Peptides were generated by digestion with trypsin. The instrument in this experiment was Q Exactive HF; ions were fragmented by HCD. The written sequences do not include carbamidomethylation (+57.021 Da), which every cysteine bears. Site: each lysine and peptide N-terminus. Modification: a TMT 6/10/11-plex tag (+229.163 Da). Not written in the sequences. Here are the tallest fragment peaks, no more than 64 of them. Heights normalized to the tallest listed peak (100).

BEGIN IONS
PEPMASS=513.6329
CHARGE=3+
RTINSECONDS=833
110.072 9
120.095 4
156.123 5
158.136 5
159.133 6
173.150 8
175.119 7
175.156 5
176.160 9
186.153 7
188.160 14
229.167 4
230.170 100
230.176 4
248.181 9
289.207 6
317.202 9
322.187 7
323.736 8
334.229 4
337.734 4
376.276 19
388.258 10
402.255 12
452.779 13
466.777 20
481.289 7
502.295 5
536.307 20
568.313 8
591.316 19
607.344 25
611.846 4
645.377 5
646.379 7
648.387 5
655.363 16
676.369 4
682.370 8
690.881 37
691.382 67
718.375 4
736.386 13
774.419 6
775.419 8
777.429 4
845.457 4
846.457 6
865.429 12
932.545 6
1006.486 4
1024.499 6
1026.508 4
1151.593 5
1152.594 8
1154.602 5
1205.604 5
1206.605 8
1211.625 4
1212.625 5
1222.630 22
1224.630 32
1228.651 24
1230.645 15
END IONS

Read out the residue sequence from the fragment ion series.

In neutral form, the 3+ precursor at m/z 513.6329 has a mass of 1537.877 Da.

y series read C-terminus first; origin at water plus a proton (19.018):
y1 376.276: +357.258 = K(+229.16)
y2 536.307: +160.031 = C(+57.02)
y3 607.344: +71.037 = A
y4 736.386: +129.042 = E
y5 865.429: +129.043 = E
Difference between MH+ and the last y ion: 673.46 = possibly K(+229.16) + S, after taking off the terminal +229.16

The b series is read from the N-terminus and starts from a proton (1.007):
b1 317.202: +316.195 = S with the terminal +229.16
b 932.545: +615.343 = a gap, not read here
End of the b ladder to MH+ - H2O: 588.33 = a gap, not read here

Joining the ladders at b 317.202 and y 865.429: 357.26 = K(+229.16)

The spectrum is assigned to SKEEACK, calculated mass 1537.874 Da.

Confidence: near certain, 99%
Ions assigned:
ion	m/z
intact tag	230.170
a1	289.207
b1	317.202
b2^2	337.734
y1	376.276
b3^2	402.255
b4^2	466.777
b5^2	502.295
y2	536.307
y3	607.344
y6^2	611.846
y4-H2O	718.375
y4	736.386
y5	865.429
b4	932.545